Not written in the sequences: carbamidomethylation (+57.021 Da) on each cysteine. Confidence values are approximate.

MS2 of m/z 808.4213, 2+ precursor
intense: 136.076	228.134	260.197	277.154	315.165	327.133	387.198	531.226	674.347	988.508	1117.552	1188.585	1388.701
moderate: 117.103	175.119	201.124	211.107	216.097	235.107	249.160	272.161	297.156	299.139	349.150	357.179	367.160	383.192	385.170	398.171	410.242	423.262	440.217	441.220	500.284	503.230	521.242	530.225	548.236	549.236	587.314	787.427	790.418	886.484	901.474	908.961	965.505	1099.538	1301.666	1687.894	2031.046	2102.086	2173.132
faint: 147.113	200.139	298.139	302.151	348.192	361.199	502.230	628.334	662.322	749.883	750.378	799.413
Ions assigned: 175.12 [y1] | 200.14 [a2] | 201.12 [int(SL)] | 211.11 [b2-NH3] | 216.10 [int(QS)] | 228.13 [b2] | 272.16 [int(SLA)] | 297.16 [b3-H2O] | 298.14 [b3-NH3] | 315.17 [b3] | 387.20 [y3] | 410.24 [b4-H2O] | 500.28 [y4] | 587.31 [y5] | 628.33 [b6] | 674.35 [y6] | 749.88 [y14-H2O++] | 750.38 [y14-NH3++] | 787.43 [y7] | 799.41 [p-H2O++] | 901.47 [y8] | 988.51 [y9] | 1117.55 [y10] | 1188.59 [y11] | 1301.67 [y12] | 1388.70 [y13]
Putative peptide: VQSLAESNLSSLPDR, 0.99
Modified residues: none | Chemical formula: C67H114N20O26 | Explained intensity: 54% | Bond coverage: 12 of 14 | Order not fixed by the main ion series: V1-Q2, P13-D14

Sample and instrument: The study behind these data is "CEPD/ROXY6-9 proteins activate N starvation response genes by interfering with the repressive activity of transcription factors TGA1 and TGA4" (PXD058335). Species of origin: Arabidopsis thaliana. The sample: strain: Col-0; material: root; treatment: biotin 150 µM, 1 h; extract: streptavidin pull-down of biotinylated proteins. Protease: trypsin. The peptides were measured on Q Exactive HF. Fragment m/z values are singly charged equivalents where a charge could be assigned, and as recorded otherwise.